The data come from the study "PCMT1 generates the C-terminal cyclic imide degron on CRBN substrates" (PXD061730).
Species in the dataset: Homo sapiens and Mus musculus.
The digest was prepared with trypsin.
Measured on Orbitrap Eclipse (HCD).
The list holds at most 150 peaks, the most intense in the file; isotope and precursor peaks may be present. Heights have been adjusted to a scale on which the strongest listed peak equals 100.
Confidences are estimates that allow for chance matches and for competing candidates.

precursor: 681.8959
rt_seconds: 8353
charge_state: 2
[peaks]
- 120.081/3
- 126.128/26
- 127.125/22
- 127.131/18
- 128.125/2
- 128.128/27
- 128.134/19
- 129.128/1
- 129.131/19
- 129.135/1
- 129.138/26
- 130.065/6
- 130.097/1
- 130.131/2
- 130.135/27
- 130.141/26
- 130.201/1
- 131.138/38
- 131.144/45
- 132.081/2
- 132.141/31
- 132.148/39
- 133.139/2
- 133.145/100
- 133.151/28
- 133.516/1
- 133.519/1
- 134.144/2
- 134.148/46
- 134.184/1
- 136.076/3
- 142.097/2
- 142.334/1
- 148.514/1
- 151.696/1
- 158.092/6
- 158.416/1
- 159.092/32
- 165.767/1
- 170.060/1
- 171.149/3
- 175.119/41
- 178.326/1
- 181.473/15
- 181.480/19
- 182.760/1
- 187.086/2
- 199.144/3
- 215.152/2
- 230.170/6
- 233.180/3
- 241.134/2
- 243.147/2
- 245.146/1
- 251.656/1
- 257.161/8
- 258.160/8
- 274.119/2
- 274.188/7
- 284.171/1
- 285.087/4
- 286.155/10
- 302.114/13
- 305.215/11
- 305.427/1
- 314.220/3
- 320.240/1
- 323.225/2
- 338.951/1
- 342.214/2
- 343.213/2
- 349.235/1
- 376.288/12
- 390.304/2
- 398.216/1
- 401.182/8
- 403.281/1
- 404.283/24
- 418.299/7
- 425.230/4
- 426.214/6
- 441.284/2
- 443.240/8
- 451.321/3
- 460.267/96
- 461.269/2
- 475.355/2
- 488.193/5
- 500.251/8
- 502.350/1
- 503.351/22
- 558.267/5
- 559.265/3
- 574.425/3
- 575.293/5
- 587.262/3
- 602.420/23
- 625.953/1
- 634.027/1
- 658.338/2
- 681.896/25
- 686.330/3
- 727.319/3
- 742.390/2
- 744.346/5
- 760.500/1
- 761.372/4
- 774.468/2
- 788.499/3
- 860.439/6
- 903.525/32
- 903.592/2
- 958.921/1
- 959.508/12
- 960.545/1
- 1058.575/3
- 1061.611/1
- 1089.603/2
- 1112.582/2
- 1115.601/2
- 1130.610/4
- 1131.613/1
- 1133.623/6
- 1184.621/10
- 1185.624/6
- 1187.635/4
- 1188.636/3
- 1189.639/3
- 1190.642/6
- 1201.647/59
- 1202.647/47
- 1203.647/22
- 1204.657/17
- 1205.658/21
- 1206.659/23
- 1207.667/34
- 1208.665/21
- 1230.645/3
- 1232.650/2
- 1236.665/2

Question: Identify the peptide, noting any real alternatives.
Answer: (+304.21)-VVVWDWVR
Confidence in the match: confident

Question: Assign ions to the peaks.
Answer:
y1: 175.119
y2: 274.188
y3: 460.267
y4: 575.293
y5: 761.372
y6: 860.439
y7: 959.508
b1: 404.283
b2: 503.351
b3: 602.420
b4: 788.499
b5: 903.525
b6: 1089.603
y1-NH3: 158.092
y2-NH3: 257.161
y3-NH3: 443.240
y4-NH3: 558.267
y5-NH3: 744.346
a1: 376.288
a2: 475.355
a3: 574.425
a4: 760.500
a6: 1061.611
parent^2: 681.896
VV-CO internal: 171.149
VV internal: 199.144
VW-CO internal: 258.160
WD-CO internal: 274.119
VW internal: 286.155
WD internal: 302.114
VWD internal: 401.182
WDW internal: 488.193
VVWD internal: 500.251
VWDW internal: 587.262
imm(W): 159.092
cleaved tag: 305.215
tag reporter: 126.128
tag reporter: 127.125
tag reporter: 127.131
tag reporter: 128.125
tag reporter: 128.128
tag reporter: 128.134
tag reporter: 129.128
tag reporter: 129.131
tag reporter: 129.135
tag reporter: 129.138
tag reporter: 130.131
tag reporter: 130.135
tag reporter: 130.141
tag reporter: 131.138
tag reporter: 131.144
tag reporter: 132.141
tag reporter: 132.148
tag reporter: 133.139
tag reporter: 133.145
tag reporter: 133.151
tag reporter: 134.144
tag reporter: 134.148
y3 iso1: 461.269
y4-NH3 iso1: 559.265

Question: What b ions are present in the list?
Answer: b1, b2, b3, b4, b5 and b6.